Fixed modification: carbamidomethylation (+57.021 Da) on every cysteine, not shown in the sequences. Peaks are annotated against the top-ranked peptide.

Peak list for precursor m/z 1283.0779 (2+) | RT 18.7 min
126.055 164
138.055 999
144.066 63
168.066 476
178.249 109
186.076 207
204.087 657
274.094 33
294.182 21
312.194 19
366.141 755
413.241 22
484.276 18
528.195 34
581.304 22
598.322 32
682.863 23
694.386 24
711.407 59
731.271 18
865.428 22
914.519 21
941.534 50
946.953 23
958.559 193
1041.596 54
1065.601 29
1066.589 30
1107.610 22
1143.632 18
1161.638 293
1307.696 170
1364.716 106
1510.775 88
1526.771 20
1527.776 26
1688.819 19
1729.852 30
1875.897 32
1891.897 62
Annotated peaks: ox HexNAc fragment 138.06, ox HexHexNAc 366.14, ox HexNAc 204.09, ox HexNAc-2H2O 168.07, Y1 1161.64, ox HexNAc-H2O 186.08, Y0 958.56, Y1+Fuc 1307.70, Y2 1364.72, Y2+Fuc 1510.78, ox HexNAc fragment 144.07, b7 711.41, ox Hex2HexNAc 528.20, b6 598.32, Y3 isotope 1527.78, b7-NH3 694.39, Y2 2+ 682.86, b4 413.24, b3-H2O 294.18, Y3 1526.77, Y4 1688.82, b3 312.19, b5 484.28
ID: TPLTANITK plus an N-glycan near 1607 Da; its composition is open, probability 0.90

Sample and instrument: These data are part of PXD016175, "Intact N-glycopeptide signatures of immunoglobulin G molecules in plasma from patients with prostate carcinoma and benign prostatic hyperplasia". The sample was obtained from Homo sapiens. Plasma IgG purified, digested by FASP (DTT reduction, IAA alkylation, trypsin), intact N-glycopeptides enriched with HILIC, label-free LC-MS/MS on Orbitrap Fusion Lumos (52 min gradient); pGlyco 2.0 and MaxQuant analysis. Conditions of this sample: material: blood plasma, purified IgG; clinical group: benign prostatic hyperplasia; extract: HILIC N-glycopeptide enrichment. The peptides result from digestion with trypsin. Spectra were acquired by HCD fragmentation; the instrument was Orbitrap Fusion Lumos.